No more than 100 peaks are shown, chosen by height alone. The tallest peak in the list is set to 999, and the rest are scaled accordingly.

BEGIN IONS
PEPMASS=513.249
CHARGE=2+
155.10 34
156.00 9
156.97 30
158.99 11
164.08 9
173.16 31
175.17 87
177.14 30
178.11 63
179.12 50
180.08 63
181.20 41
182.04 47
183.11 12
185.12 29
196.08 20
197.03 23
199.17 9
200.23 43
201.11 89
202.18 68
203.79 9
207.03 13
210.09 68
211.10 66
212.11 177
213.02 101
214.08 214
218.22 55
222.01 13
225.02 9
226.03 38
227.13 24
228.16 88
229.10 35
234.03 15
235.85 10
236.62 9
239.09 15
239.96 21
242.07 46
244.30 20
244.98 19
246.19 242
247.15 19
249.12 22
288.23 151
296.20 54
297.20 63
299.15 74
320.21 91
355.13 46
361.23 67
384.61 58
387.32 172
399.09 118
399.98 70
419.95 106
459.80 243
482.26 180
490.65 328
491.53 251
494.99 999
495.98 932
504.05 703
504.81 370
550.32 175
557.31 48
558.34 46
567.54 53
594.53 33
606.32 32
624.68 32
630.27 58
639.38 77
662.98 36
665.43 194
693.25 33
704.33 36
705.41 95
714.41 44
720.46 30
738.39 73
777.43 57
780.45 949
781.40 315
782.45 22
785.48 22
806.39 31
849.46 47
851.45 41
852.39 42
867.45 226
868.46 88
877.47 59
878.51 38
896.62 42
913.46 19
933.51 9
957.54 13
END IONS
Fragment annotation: {"175.17": "y1", "288.23": "y2", "387.32": "y3", "550.32": "y4", "665.43": "y5", "780.45": "y6", "867.45": "y7", "246.19": "b2", "361.23": "b3", "639.38": "b5", "738.39": "b6", "851.45": "b7", "849.46": "y7-18", "228.16": "b2-18", "218.22": "a2", "504.05": "precursor-18(2+)", "781.40": "y6 isotope", "868.46": "y7 isotope"}
Candidate: [Carbamidomethyl]-TSDDYVLR
Chance of being right: 0.75
Also possible: other [0.25]
Observed mass: 1024.483 Da

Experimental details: Sample origin: Saccharomyces cerevisiae. The sample: material: Snf2-GFP affinity purification; extract: GFP nanobody pull-down, in-gel trypsin digest. Digest: trypsin. These spectra were measured on Orbitrap Fusion. Fragment m/z values are accurate only to about 0.5.